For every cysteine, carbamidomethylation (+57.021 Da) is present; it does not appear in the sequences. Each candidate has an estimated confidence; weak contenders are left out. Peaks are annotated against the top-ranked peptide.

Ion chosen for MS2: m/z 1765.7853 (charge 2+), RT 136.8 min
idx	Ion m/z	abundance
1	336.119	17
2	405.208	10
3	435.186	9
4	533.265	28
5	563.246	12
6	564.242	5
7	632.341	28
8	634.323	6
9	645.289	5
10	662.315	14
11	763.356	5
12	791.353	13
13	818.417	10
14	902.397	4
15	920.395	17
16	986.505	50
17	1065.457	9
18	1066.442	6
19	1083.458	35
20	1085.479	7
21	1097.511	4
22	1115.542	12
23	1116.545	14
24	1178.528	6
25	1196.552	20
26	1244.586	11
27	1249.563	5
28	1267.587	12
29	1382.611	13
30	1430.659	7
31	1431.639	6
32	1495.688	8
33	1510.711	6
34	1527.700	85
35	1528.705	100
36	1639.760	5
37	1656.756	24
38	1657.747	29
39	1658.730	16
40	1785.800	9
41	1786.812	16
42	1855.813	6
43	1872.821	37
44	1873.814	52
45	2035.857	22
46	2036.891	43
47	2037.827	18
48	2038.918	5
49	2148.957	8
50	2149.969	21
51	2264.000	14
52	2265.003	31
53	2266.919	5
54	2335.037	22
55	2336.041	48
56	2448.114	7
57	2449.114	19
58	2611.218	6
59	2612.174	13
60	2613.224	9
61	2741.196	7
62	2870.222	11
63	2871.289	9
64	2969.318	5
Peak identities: 336.12 is b3 | 405.21 is y3 | 435.19 is b4 | 533.27 is y4 | 563.25 is b5 | 632.34 is y5 | 634.32 is a6 | 645.29 is b6-NH3 | 662.32 is b6 | 763.36 is a7 | 791.35 is b7 | 818.42 is y6 | 902.40 is b8-H2O | 920.40 is b8 | 986.51 is y8 | 1065.46 is b9-H2O | 1066.44 is b9-NH3 | 1083.46 is b9 | 1115.54 is y9 | 1116.55 is y9 isotope | 1178.53 is b10-H2O | 1196.55 is b10 | 1244.59 is y10 | 1249.56 is b11-H2O | 1267.59 is b11 | 1382.61 is b12 | 1430.66 is y12 | 1495.69 is b13 | 1527.70 is y13 | 1528.71 is y13 isotope | 1656.76 is y14 | 1657.75 is y14 isotope | 1658.73 is b14 | 1785.80 is y15 | 1786.81 is y15 isotope | 1855.81 is y16-NH3 | 1872.82 is y16 | 1873.81 is y16 isotope | 2035.86 is y17 | 2148.96 is y18 | 2264.00 is y19 | 2265.00 is y19 isotope | 2335.04 is y20 | 2336.04 is y20 isotope | 2448.11 is y21 | 2449.11 is y21 isotope | 2611.22 is y22
Putative peptide: DGYVQVEEYIADLYSEEPGEEEPAWVQTER (0.99)
Mods: none; Elemental formula: C156H224N36O58; Calculated mass: 3529.5685 Da; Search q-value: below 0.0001

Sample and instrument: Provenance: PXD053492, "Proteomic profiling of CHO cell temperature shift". Sample from Cricetulus griseus. Sample details: strain: CHO-K1 (monoclonal antibody producing); material: cells; medium: SFM-II; treatment: temperature shift to 31 °C. Digestion: trypsin. Which instrument and fragmentation? Orbitrap Eclipse and HCD.